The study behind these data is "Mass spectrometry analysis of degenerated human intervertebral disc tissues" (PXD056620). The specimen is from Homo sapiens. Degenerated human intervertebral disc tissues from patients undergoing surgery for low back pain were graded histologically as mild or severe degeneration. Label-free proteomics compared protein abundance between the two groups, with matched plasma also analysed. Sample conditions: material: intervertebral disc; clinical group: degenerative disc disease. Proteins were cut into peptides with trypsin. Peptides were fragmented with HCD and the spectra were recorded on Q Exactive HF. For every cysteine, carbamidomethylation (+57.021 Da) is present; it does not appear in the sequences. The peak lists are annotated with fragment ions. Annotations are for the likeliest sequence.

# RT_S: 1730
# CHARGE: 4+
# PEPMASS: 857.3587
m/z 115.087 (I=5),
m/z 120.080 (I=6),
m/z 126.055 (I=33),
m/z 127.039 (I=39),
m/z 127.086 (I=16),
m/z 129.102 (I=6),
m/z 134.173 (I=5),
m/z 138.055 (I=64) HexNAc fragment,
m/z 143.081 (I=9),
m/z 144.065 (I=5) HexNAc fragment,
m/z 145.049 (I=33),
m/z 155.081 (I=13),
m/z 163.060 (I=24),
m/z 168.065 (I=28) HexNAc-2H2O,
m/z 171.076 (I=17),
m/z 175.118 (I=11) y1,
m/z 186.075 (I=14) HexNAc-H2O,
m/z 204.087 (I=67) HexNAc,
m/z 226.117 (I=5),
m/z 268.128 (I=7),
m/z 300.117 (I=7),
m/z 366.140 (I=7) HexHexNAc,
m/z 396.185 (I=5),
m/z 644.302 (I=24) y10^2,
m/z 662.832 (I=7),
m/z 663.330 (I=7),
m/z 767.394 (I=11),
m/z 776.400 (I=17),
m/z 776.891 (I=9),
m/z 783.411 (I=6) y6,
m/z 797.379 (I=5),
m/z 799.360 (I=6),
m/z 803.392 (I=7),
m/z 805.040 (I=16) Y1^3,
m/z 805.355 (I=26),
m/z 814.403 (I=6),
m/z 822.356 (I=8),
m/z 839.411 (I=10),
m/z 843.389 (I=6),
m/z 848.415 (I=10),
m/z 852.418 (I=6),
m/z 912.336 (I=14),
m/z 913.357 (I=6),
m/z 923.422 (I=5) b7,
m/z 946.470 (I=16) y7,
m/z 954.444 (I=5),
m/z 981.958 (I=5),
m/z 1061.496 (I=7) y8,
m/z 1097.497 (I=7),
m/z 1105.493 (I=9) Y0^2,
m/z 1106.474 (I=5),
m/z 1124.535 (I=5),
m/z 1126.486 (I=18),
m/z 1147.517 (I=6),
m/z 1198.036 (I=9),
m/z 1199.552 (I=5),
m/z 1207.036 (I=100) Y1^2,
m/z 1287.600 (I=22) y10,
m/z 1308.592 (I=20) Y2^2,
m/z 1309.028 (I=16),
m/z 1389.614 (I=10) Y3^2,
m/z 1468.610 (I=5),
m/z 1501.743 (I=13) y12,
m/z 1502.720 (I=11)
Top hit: YRCN(HexNAc2Hex5)DTIPEDYETHQLR, probable, 90%
PTMs: an N-glycan of composition HexNAc2Hex5 on N4
Molecular formula: C139H216N30O68S
Theoretical neutral mass: 3425.4087 Da
Mass error: -0.9 ppm
Explained intensity: 48%
Cleavages seen: 6 of 16
From protein: Cartilage oligomeric matrix protein (COMP, P49747)
Protein positions: 739-755